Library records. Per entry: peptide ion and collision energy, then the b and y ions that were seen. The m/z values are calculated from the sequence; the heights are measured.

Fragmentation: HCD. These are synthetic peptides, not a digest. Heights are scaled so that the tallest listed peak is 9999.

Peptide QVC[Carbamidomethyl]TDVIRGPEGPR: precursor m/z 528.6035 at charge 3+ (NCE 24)
228.1343 [700] b2
278.1479 [100] y5++
329.1932 [400] y3
384.7092 [1400] y7++
441.2512 [1800] y8++
490.7854 [2099] y9++
548.2989 [3899] y10++
555.2885 [100] y5
598.8228 [7299] y11++
612.3100 [400] y6
678.8381 [9999] y12++
728.3723 [800] y13++

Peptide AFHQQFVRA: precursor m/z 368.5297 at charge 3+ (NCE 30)
219.1128 [600] b2
242.6188 [500] b4++
246.1561 [4199] y2
345.2245 [9999] y3
356.1717 [2300] b3
443.2381 [6498] y7++
484.2303 [1800] b4
492.2929 [7402] y4
516.7723 [1300] y8++
612.2889 [1000] b5
620.3515 [3798] y5
748.4100 [7900] y6

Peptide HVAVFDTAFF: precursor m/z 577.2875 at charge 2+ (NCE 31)
166.0863 [4899] y1
237.1346 [1600] b2
308.1717 [1200] b3
313.1547 [6899] y2
385.6952 [500] b7++
407.2401 [2300] b4
554.3085 [900] b5
669.3355 [2500] b6
770.3832 [2900] b7
841.4203 [9999] b8
988.4887 [1500] b9